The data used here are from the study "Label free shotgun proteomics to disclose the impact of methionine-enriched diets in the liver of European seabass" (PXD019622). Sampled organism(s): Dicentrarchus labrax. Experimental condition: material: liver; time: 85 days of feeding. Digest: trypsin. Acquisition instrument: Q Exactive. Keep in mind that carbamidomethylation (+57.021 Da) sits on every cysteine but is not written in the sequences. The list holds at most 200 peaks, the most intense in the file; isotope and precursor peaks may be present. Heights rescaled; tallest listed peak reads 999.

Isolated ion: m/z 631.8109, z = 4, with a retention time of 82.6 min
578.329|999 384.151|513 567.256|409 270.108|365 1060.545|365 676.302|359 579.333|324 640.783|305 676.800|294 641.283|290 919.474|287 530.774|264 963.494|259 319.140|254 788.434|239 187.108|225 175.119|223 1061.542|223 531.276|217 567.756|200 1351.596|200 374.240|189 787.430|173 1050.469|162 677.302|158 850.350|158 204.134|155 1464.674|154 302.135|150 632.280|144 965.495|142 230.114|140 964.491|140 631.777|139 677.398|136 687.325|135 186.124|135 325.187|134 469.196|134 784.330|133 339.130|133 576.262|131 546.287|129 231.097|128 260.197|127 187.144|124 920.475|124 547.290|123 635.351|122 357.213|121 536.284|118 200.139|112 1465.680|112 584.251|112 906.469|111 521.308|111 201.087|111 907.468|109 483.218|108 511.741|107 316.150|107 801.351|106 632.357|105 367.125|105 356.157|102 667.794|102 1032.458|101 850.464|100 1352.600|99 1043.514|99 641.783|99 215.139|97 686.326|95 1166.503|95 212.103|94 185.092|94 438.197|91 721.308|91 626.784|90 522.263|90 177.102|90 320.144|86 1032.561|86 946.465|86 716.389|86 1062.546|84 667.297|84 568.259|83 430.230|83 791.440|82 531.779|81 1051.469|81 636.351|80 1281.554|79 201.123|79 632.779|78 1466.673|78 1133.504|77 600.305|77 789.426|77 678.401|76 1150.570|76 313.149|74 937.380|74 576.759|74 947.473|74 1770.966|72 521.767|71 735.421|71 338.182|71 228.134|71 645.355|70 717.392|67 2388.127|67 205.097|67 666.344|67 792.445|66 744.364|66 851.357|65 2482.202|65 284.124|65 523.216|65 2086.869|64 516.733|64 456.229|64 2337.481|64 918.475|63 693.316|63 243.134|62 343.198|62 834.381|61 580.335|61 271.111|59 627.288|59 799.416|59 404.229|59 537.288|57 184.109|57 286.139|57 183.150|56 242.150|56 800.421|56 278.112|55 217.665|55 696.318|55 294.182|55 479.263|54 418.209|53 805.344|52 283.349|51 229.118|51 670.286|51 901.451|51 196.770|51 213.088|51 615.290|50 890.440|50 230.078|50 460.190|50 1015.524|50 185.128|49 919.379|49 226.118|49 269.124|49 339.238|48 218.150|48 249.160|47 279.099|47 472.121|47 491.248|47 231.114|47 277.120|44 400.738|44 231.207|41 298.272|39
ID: SVEMHHESLTEALPGDNVGFNIK
Assignment confidence: 0.99
Chemical formula: C109H170N30O37S
Theoretical neutral mass: 2523.2064 Da
Matched intensity: 62%
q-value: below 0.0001
Observed mass: 2523.214 Da
Annotated peaks: [(260.197, "y2"), (374.240, "y3"), (521.308, "y4"), (578.329, "y5"), (677.398, "y6"), (791.440, "y7"), (906.469, "y8"), (963.494, "y9"), (1060.545, "y10"), (530.774, "y10++"), (187.108, "b2"), (316.150, "b3"), (584.251, "b5"), (721.308, "b6"), (850.350, "b7"), (284.124, "b7+++"), (937.380, "b8"), (469.196, "b8++"), (1050.469, "b9"), (576.262, "b10++"), (640.783, "b11++"), (1351.596, "b12"), (676.302, "b12++"), (1464.674, "b13"), (357.213, "y3-NH3"), (946.465, "y9-NH3"), (1043.514, "y10-NH3"), (521.767, "y10-H2O++"), (522.263, "y10-NH3++"), (919.379, "b8-H2O"), (460.190, "b8-H2O++"), (1032.458, "b9-H2O"), (516.733, "b9-H2O++"), (1133.504, "b10-H2O"), (567.256, "b10-H2O++"), (667.297, "b12-H2O++"), (693.316, "a6"), (177.102, "internal GF-CO"), (185.128, "internal AL"), (187.144, "internal LT-CO"), (200.139, "internal NI-CO"), (201.087, "internal EA"), (201.123, "internal SL"), (205.097, "internal GF"), (213.088, "internal TE-H2O"), (215.139, "internal LT"), (228.134, "internal NI"), (229.118, "internal VE"), (230.078, "internal DN"), (231.097, "internal TE"), (270.108, "internal PGD"), (302.135, "internal TEA"), (319.140, "internal GFN"), (384.151, "internal PGDN"), (418.209, "internal NVGF"), (483.218, "internal PGDNV"), (271.111, "internal PGD iso1"), (320.144, "internal GFN iso1"), (531.276, "y10++ iso1"), (531.779, "y10++ iso2"), (567.756, "b10-H2O++ iso1"), (568.259, "b10-H2O++ iso2"), (576.759, "b10++ iso1"), (579.333, "y5 iso1"), (580.335, "y5 iso2"), (641.283, "b11++ iso1"), (641.783, "b11++ iso2"), (667.794, "b12-H2O++ iso1"), (676.800, "b12++ iso1"), (677.302, "b12++ iso2"), (678.401, "y6 iso1"), (792.445, "y7 iso1"), (851.357, "b7 iso1"), (907.468, "y8 iso1"), (947.473, "y9-NH3 iso1"), (964.491, "y9 iso1"), (965.495, "y9 iso2"), (1051.469, "b9 iso1"), (1061.542, "y10 iso1"), (1062.546, "y10 iso2"), (1352.600, "b12 iso1"), (1465.680, "b13 iso1"), (1466.673, "b13 iso2")]